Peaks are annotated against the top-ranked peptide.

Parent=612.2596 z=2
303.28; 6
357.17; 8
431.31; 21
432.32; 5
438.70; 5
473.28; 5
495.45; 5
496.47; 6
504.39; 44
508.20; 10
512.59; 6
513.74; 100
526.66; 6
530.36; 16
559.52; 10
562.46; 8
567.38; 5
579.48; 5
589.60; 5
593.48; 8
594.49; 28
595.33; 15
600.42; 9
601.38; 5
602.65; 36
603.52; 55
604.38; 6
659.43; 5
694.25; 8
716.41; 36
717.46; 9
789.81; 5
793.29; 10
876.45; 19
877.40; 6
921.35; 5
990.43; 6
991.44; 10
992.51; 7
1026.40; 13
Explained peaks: 303.28 -> y2 | 431.31 -> y3 | 432.32 -> y3 M+1 | 438.70 -> y7^2 | 504.39 -> y8^2 | 508.20 -> b4 | 530.36 -> y4 | 603.52 -> parent-H2O^2 | 659.43 -> y5 | 694.25 -> b6 | 716.41 -> y6 | 717.46 -> y6 M+1 | 793.29 -> b7 | 876.45 -> y7 | 877.40 -> y7 M+1 | 921.35 -> b8 | 990.43 -> y8-NH3
Candidate sequences:
#1 TDMC(+57.02)GEVQQR, probability 99%
PTMs: carbamidomethylation on C4
Molecular formula: C46H78N16O19S2
Theoretical neutral mass: 1222.5071 Da
Precursor mass error: -2.0 ppm
Matched intensity: 46%
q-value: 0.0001
Protein's organism: Magallana gigas

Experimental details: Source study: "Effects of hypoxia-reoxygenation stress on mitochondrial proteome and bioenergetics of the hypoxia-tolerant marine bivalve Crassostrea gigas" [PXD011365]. Sample: Magallana gigas. Conditions of this sample: material: gill mitochondria; extract: phosphoprotein-enriched mitochondrial proteins. Protein digestion was performed with trypsin. The fragments were produced by CID. The fragment scans are low resolution (about ±0.5 m/z).